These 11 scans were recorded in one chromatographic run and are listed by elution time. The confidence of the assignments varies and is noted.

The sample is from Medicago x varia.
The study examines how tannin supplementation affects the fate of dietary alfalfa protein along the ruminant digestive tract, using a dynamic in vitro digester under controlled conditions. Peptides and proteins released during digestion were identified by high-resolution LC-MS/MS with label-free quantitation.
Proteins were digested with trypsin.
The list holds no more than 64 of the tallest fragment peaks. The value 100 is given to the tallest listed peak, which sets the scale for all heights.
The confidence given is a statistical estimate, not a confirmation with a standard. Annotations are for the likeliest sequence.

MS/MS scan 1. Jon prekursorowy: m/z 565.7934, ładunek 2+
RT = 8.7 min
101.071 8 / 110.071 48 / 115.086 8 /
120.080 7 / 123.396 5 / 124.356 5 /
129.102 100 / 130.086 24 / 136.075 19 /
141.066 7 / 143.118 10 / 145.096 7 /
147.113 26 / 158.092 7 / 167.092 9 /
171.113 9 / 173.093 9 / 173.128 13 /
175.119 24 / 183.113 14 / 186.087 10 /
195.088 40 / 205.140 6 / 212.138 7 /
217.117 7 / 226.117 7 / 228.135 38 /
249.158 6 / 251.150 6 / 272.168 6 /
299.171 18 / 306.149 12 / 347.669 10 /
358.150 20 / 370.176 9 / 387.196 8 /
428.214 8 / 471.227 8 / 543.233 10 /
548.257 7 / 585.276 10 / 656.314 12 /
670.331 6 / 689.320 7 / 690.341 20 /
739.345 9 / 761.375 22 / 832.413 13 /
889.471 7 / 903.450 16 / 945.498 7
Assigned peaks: 175.119 y_1 +R | 387.196 y_3 +PD | 690.341 y_6 +TTT | 761.375 y_7 +A | 832.413 y_8 +A | 903.450 y_9 +A | 228.135 b_2 +LN | 299.171 b_3 +A | 158.092 y_1-NH3
Match: LNAAATTTPDR (highly likely, 95%)
Modified residues: none
Calculated monoisotopic mass: 1129.5728 Da
Cleavages seen: 6 of 10

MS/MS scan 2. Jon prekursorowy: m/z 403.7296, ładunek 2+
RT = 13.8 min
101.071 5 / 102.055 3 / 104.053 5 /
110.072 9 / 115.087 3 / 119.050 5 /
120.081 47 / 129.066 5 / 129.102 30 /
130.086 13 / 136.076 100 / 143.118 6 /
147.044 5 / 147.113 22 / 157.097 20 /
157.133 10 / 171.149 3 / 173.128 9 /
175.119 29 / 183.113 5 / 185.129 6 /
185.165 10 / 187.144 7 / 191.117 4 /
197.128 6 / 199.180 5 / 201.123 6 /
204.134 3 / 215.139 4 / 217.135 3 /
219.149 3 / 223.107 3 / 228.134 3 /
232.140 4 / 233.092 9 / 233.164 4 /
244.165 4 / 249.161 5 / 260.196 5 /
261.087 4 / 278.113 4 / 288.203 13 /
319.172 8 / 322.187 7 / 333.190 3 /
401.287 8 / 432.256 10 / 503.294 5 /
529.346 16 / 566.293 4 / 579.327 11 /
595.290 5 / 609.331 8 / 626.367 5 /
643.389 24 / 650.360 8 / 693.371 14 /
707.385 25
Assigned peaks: 175.119 y_1 +R | 232.140 y_2 +G | 319.172 y_3 +S | 432.256 y_4 +I | 579.327 y_5 +F | 650.360 y_6 +A | 707.385 y_7 +G | 157.097 b_2 +VG | 228.134 b_3 +A | 129.102 a_2 | 120.081 imm(F)
Match: VGAFISGR (almost certain, 98%)
Modified residues: none
Calculated monoisotopic mass: 805.4446 Da
Cleavages seen: 7 of 7

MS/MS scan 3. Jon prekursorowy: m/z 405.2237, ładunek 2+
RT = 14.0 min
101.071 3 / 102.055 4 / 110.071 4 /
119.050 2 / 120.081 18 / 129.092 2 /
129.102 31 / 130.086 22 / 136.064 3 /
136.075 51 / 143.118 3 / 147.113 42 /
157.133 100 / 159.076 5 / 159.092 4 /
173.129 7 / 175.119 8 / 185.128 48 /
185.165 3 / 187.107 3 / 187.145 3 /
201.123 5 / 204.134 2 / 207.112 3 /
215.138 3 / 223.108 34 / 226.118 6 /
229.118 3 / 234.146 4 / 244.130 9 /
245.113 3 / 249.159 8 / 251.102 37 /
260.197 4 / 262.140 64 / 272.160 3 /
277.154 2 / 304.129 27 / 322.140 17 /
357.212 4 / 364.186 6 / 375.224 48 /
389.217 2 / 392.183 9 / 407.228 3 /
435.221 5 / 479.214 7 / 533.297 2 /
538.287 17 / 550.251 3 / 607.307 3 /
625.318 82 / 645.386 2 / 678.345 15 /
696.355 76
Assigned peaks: 147.113 y_1 +K | 262.140 y_2 +D | 375.224 y_3 +L | 538.287 y_4 +Y | 625.318 y_5 +S | 696.355 y_6 +A | 185.128 b_2 +LA | 272.160 b_3 +S | 435.221 b_4 +Y | 129.102 y_1-H2O | 130.086 y_1-NH3 | 244.130 y_2-H2O | 245.113 y_2-NH3 | 357.212 y_3-H2O | 607.307 y_5-H2O | 678.345 y_6-H2O | 157.133 a_2 | 407.228 a_4 | 159.076 int. AS | 201.123 int. LD-CO | 223.108 int. SY-CO | 229.118 int. LD | 249.159 int. YL-CO | 251.102 int. SY | 277.154 int. YL | 304.129 int. ASY-H2O | 322.140 int. ASY | 364.186 int. SYL | 392.183 int. YLD | 479.214 int. SYLD | 136.075 imm(Y)
Match: LASYLDK (highly likely, 95%)
Modified residues: none
Calculated monoisotopic mass: 808.4331 Da
Cleavages seen: 6 of 6

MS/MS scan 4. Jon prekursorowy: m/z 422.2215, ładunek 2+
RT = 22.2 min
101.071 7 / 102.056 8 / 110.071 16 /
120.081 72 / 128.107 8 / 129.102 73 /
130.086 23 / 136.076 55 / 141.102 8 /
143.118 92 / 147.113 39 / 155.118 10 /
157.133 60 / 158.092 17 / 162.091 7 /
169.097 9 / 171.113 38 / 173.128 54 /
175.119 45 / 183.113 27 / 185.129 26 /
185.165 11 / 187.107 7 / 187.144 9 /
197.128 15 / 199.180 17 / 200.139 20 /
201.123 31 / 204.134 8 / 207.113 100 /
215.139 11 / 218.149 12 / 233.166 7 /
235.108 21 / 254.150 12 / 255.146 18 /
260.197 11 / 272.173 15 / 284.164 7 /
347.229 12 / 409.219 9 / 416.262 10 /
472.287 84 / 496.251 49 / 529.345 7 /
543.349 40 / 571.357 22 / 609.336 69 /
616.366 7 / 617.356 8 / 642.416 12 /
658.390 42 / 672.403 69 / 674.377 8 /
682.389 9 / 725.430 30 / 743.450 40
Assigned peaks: none made
Match: no confident match

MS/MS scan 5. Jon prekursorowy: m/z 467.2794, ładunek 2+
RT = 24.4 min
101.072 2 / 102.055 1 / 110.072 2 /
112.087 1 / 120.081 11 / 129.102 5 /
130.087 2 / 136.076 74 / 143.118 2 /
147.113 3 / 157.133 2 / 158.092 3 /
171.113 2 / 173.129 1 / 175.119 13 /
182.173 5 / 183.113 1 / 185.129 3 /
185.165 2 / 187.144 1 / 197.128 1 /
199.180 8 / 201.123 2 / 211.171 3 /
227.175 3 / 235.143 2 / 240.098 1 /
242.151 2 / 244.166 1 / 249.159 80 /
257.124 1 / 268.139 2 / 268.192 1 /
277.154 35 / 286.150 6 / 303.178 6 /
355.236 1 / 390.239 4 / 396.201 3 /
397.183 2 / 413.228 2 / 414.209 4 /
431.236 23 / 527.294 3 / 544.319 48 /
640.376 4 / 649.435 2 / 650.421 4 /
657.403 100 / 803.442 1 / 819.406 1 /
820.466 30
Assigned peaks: 147.113 y_1 +K | 544.319 y_4 +HLF | 657.403 y_5 +L | 820.466 y_6 +Y | 277.154 b_2 +LY | 390.239 b_3 +L | 527.294 b_4 +H | 640.376 b_5 +L | 129.102 y_1-H2O | 130.087 y_1-NH3 | 803.442 y_6-NH3 | 249.159 a_2 | 414.209 int. YLH | 110.072 imm(H) | 120.081 imm(F) | 136.076 imm(Y)
Match: LYLHLFK (more likely than not, 75%)

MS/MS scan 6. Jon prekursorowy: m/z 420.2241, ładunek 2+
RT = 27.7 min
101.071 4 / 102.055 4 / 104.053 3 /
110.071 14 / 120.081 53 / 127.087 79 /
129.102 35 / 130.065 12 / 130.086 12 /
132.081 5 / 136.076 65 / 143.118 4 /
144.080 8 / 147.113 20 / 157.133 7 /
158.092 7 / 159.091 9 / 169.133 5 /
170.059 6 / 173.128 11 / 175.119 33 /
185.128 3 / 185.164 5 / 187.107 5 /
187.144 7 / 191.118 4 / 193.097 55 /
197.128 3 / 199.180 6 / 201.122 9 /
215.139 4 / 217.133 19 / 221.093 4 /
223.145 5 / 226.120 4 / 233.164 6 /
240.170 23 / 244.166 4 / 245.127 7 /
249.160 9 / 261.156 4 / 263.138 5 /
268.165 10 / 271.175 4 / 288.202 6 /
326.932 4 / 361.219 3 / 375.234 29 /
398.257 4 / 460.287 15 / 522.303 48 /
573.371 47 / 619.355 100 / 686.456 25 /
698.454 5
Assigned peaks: 175.119 y_1 +R | 288.202 y_2 +L | 375.234 y_3 +S | 522.303 y_4 +F | 619.355 y_5 +P | 221.093 b_2 +GY | 158.092 y_1-NH3 | 271.175 y_2-NH3 | 193.097 a_2 | 173.128 int. SL-CO | 201.122 int. SL | 217.133 int. PF-CO | 245.127 int. PF | 120.081 imm(F) | 136.076 imm(Y)
Match: GYPFSLR (highly likely, 85%)
Modified residues: none
Calculated monoisotopic mass: 838.4337 Da
Cleavages seen: 5 of 6

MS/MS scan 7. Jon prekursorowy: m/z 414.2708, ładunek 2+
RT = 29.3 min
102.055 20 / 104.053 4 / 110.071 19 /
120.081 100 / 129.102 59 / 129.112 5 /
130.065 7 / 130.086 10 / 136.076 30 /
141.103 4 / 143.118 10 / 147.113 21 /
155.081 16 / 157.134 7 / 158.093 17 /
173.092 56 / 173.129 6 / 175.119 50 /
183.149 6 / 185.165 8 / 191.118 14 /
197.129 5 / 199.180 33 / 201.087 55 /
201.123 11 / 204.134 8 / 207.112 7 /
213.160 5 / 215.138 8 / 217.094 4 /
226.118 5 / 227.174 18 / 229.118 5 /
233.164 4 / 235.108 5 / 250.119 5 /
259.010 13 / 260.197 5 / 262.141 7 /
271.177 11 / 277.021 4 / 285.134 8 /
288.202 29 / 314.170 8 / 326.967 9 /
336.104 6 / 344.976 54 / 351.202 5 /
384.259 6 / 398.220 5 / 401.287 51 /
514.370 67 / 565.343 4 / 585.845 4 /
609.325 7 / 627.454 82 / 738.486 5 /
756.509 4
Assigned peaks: 175.119 y_1 +R | 288.202 y_2 +L | 401.287 y_3 +L | 514.370 y_4 +L | 627.454 y_5 +L | 201.087 b_2 +AE | 314.170 b_3 +L | 158.093 y_1-NH3 | 271.177 y_2-NH3 | 384.259 y_3-NH3 | 738.486 y_6-H2O | 173.092 a_2 | 199.180 int. LL-CO | 227.174 int. LL | 102.055 imm(E) | 129.112 imm(R)
Match: AELLLLR (almost certain, 98%)
Modified residues: none
Calculated monoisotopic mass: 826.5276 Da
Cleavages seen: 5 of 6

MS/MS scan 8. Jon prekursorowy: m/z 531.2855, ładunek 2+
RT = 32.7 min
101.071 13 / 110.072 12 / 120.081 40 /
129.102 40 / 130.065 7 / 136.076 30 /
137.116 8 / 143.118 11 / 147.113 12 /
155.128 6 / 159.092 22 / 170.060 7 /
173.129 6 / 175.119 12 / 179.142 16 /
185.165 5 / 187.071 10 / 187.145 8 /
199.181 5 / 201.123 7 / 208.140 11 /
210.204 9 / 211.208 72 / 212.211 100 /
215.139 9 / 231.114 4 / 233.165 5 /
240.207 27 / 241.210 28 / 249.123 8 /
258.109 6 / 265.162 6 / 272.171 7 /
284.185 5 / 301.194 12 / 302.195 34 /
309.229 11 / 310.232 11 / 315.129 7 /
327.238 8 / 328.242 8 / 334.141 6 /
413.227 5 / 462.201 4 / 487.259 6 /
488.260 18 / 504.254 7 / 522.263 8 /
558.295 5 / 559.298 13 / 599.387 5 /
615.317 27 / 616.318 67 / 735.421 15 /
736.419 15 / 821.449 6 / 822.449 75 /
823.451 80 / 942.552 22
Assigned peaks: none made
Match: no confident match

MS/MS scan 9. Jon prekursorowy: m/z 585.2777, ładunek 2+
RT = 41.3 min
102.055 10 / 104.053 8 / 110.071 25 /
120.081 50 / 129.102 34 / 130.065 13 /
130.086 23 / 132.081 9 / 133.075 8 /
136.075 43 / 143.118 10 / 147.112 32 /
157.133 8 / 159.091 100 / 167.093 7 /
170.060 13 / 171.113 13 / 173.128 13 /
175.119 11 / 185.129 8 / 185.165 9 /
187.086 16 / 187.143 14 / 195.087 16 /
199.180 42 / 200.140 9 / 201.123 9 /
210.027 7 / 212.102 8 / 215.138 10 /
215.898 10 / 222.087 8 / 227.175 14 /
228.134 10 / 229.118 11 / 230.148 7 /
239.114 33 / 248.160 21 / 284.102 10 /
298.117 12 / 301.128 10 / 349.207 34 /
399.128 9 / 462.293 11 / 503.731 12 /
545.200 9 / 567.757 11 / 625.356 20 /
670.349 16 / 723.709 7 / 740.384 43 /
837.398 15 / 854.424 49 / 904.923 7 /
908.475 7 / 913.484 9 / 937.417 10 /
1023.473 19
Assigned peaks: none made
Match: no reliable match

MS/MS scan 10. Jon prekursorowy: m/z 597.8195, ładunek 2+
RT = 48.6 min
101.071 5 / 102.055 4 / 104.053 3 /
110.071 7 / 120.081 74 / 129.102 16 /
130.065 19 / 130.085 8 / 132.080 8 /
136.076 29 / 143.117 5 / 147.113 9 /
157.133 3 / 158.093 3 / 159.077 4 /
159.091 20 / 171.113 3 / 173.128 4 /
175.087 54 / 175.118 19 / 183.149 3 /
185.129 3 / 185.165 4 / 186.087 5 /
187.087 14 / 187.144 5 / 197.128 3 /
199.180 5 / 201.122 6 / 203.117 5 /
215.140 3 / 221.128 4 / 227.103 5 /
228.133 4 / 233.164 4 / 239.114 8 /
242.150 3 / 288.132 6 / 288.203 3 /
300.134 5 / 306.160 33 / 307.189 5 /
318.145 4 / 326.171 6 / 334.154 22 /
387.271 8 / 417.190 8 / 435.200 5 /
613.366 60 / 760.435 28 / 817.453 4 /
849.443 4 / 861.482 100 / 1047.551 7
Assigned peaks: none made
Match: not identified

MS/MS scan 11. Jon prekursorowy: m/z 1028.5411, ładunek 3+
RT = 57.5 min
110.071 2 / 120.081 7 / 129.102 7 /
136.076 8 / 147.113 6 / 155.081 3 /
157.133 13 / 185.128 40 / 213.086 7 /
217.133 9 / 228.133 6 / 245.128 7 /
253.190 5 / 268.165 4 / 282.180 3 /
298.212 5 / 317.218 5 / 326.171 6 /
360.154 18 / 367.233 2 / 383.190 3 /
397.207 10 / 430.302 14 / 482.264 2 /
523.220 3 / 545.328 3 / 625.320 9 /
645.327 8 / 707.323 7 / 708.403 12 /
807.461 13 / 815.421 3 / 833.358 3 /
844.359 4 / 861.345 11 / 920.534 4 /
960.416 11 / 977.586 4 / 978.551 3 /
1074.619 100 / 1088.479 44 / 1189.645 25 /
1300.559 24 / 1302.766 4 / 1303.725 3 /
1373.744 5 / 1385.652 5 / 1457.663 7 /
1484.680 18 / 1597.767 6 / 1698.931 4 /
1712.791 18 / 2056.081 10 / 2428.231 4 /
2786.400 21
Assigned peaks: 147.113 y_1 +K | 317.218 y_3 +GI | 430.302 y_4 +L | 545.328 y_5 +D | 807.461 y_7 +VY | 1074.619 y_10 +PGL | 1189.645 y_11 +D | 1698.931 y_16 | 2786.400 y_26 | 185.128 b_2 +LA | 298.212 b_3 +I | 1597.767 b_15 | 129.102 y_1-H2O | 157.133 a_2 | 155.081 int. PG | 213.086 int. PD | 217.133 int. PF-CO | 228.133 int. VQ | 245.128 int. PF | 268.165 int. PGL | 282.180 int. AIP | 326.171 int. PDL | 360.154 int. PFD | 367.233 int. PGLV | 383.190 int. IDPG | 397.207 int. PDLA | 523.220 int. PFDY | 625.320 int. PDLAID | 645.327 int. PGLVYD | 110.071 imm(H) | 120.081 imm(F) | 136.076 imm(Y)
Match: LAIPFDYGSGHVQPDLAIDPGLVYDLGIK (almost certain, 99%)
Modified residues: none
Calculated monoisotopic mass: 3082.6015 Da
Cleavages seen: 11 of 28